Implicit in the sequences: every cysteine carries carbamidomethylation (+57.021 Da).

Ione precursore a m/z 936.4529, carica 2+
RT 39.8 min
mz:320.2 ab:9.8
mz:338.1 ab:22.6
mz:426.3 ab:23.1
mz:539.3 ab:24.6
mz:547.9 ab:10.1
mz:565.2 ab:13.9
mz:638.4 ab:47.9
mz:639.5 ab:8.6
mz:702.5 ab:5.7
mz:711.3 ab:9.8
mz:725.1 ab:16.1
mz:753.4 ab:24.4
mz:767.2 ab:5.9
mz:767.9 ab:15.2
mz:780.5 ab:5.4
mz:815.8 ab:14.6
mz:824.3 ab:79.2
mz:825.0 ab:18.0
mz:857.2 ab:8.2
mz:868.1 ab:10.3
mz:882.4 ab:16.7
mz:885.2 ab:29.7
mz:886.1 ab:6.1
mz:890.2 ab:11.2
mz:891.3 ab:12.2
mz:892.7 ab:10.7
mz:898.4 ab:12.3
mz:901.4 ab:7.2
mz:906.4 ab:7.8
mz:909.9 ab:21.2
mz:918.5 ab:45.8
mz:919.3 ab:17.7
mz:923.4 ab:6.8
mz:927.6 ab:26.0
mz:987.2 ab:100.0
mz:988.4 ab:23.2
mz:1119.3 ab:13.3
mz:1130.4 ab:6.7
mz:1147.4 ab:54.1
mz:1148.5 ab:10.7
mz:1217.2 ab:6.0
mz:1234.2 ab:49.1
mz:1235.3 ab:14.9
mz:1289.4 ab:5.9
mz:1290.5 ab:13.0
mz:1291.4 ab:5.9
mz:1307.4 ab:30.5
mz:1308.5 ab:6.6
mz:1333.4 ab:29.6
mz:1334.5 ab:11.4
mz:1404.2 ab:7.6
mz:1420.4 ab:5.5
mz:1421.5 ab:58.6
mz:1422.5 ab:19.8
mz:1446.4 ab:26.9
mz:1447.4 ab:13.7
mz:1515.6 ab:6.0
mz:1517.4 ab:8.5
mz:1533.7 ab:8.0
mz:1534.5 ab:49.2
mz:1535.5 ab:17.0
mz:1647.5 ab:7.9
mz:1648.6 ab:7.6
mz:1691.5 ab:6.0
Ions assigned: 426.3 (y4) | 539.3 (y5 +L) | 638.4 (y6 +V) | 753.4 (y7 +D) | 890.2 (y8 +H) | 987.2 (y9 +P) | 1147.4 (y10 +C) | 1307.4 (y11 +C) | 1421.5 (y12 +N) | 711.3 (y12²⁺) | 1534.5 (y13 +L) | 767.9 (y13²⁺) | 1647.5 (y14 +L) | 824.3 (y14²⁺) | 892.7 (y15²⁺ +H) | 338.1 (b3 +SHL) | 565.2 (b5 +LN) | 725.1 (b6 +C) | 885.2 (b7 +C) | 1119.3 (b9 +PH) | 1234.2 (b10 +D) | 1333.4 (b11 +V) | 1446.4 (b12 +L) | 1533.7 (b13 +S) | 767.2 (b13²⁺) | 1691.5 (b15 +GT) | 1130.4 (y10-NH3) | 1289.4 (y11-H2O) | 1290.5 (y11-NH3) | 868.1 (b7-NH3) | 1217.2 (b10-NH3) | 1515.6 (b13-H2O) | 857.2 (a7) | 927.6 (precursor-H2O²⁺) | 639.5 (y6 13C) | 886.1 (b7 13C) | 988.4 (y9 13C) | 1148.5 (y10 13C) | 1235.3 (b10 13C) | 1291.4 (y11-NH3 13C) | 1308.5 (y11 13C) | 1334.5 (b11 13C) | 1422.5 (y12 13C) | 1447.4 (b12 13C) | 1535.5 (y13 13C) | 1648.6 (y14 13C)
Possible sequences:
1. SHLLNCCPHDVLSGTR[Label:13C(6)], probability 99%
Modified residues: a heavy SILAC label on R16 | Molecular formula: C70[13C]6H124N26O25S2 | Theoretical neutral mass: 1870.8874 Da | Precursor mass error: +2.1 ppm | Explained intensity: 81% | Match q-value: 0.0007 | Taxon: Mus musculus | Precursor neutral mass: 1870.891 Da | Residues the ladder does not order: G14-T15

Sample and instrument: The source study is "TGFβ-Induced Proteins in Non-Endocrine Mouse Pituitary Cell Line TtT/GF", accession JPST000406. Origin (species): Mus musculus. The sample: strain: TtT/GF; material: cultured cells; silac mix: vehicle (light) and SB431542 TGFβ receptor I inhibitor (heavy); fraction: fraction 14. Digestion of the proteins employed trypsin. Tandem mass spectra were obtained on LTQ Orbitrap. Expect fragment mass errors of up to 0.5 m/z.